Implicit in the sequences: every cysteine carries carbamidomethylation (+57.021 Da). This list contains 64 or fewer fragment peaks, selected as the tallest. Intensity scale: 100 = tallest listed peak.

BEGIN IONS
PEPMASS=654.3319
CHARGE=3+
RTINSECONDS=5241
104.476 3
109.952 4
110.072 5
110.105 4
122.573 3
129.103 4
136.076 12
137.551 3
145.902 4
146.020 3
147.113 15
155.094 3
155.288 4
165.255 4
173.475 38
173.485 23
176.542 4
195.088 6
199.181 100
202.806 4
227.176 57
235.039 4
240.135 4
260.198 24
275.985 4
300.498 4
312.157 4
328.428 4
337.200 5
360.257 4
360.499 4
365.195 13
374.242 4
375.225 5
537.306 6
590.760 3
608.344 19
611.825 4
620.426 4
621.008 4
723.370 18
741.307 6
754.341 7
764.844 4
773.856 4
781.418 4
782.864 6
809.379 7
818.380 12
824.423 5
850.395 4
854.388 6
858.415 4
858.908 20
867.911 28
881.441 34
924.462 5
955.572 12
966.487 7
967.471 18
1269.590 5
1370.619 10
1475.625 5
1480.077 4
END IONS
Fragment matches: H immonium 110.072; y1-H2O 129.103; Y immonium 136.076; y1 147.113; internal GH 195.088; a2 199.181; b2 227.176; y2 260.198; internal VAGH 365.195; y3 374.242; y4 537.306; y5 608.344; y6 723.370; y14-H2O^2+ 773.856; y14^2+ 782.864; y15-H2O^2+ 809.379; y15^2+ 818.380; y7 824.423; y16-H2O^2+ 858.908; y16^2+ 867.911; y8 881.441; y17^2+ 924.462; b9 967.471; y11 1269.590; y12 1370.619
Best candidate: LLVAGHTCN[+0.9840]LGTDAYNLK
Reliability: 0.98
Alternatives: n/a
Modifications: deamidation on N9 | Chemical formula: C85H137N23O28S | Mass error: +0.7 ppm | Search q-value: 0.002 | Order not fixed by the main ion series: G5-H6, C8-N9

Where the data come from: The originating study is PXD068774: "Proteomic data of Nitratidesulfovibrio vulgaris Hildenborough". The biological material was derived from Nitratidesulfovibrio vulgaris str. Hildenborough. Recorded for this sample: strain: Hildenborough DSM 644; material: whole cell pellet; treatment: no sulfamethoxazole; dose: 0 µM; medium: hydrogen, acetate, sulfate; time: day 31, late stationary phase; extract: tryptic digest of crude extract. The protease here was trypsin. Fragmentation was carried out by HCD, with Orbitrap Fusion as the instrument.